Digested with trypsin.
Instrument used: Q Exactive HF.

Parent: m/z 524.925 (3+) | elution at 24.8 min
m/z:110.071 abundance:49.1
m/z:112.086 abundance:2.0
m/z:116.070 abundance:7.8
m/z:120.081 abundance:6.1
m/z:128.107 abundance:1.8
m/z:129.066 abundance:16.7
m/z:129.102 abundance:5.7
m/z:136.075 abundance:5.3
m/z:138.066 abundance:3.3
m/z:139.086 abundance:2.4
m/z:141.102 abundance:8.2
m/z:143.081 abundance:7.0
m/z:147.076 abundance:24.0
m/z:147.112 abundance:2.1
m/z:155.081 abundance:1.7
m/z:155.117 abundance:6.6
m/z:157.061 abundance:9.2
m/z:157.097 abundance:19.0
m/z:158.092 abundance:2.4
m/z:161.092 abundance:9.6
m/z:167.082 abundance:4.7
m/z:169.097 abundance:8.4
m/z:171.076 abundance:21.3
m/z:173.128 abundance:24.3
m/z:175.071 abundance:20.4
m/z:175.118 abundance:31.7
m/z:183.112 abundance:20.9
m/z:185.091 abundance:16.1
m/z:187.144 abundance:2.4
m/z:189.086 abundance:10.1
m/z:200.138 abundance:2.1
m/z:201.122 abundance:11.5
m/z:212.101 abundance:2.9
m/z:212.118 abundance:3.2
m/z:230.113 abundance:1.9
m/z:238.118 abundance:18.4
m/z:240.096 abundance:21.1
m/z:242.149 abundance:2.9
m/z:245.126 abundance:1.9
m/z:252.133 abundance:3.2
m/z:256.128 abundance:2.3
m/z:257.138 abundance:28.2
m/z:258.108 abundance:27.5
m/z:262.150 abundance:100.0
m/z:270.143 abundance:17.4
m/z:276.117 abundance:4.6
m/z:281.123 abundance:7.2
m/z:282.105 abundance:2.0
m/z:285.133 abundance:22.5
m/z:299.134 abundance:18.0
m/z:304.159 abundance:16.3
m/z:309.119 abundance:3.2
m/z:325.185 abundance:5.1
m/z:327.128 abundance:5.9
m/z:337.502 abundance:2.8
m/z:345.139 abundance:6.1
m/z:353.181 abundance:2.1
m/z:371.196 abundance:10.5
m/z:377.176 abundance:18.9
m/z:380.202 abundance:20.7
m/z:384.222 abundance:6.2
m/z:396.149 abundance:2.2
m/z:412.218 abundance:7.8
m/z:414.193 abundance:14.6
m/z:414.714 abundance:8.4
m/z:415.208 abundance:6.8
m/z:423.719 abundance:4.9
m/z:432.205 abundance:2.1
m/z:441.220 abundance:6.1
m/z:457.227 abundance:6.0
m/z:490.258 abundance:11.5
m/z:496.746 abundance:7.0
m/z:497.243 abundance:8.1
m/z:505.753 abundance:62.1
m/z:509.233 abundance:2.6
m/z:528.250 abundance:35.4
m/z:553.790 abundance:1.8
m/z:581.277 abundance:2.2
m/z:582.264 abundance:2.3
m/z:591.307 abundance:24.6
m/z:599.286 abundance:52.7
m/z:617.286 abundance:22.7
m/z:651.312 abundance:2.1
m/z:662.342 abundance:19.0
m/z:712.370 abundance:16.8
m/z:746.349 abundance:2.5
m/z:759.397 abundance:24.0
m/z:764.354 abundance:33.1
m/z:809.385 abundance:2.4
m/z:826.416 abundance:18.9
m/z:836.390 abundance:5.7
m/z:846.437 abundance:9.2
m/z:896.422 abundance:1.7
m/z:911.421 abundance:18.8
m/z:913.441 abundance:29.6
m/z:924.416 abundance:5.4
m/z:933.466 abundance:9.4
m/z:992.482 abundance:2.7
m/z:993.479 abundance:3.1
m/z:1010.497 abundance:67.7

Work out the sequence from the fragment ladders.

With a charge of 3+, the precursor at m/z 524.925 amounts to 1571.753 Da as a neutral molecule.

The y ladder begins at 19.018 (water plus a proton) and is read from the C-terminus:
y1 175.118: +156.100 = R
y2 304.159: +129.041 = E
y3 441.220: +137.061 = H
y4 528.250: +87.030 = S
y5 599.286: +71.036 = A
y6 712.370: +113.084 = L/I
y7 826.416: +114.046 = N
y8 913.441: +87.025 = S
y9 1010.497: +97.056 = P
From the final y ion to the whole peptide (MH+): 562.26 = an open gap

Stepping through the b ions from the N-terminus, beginning from a proton (1.007):
b2 175.071: +174.064 = a mass that would fit A + C, or S + S
b3 276.117: +101.046 = T

Joining the ladders at b 276.117 and y 1010.497: 287.15 = a mass that would fit M + R

Together the steps give <174.064>T<287.15>PSNLASHER, with each open stretch written as its mass. Mass does not tell L from I, so L stands for either.

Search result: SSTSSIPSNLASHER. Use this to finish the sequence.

The gap of 174.064 is SS, calculated 174.064.
The gap of 287.15 is SSI, calculated 287.148.
The peptide's calculated mass is 1571.754 Da.

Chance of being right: 0.99
Labelled peaks:
175.118  y1
304.159  y2
441.220  y3
528.250  y4
599.286  y5
712.370  y6
826.416  y7
913.441  y8
457.227  y8^2
1010.497  y9
505.753  y9^2
175.071  b2
276.117  b3
158.092  y1-NH3
581.277  y5-H2O
582.264  y5-NH3
809.385  y7-NH3
896.422  y8-NH3
992.482  y9-H2O
993.479  y9-NH3
496.746  y9-H2O^2
497.243  y9-NH3^2
157.061  b2-H2O
258.108  b3-H2O
345.139  b4-H2O
147.076  a2
281.123  internal PSN-H2O
299.134  internal PSN
412.218  internal IPSN
110.071  immonium H
112.086  immonium R-NH3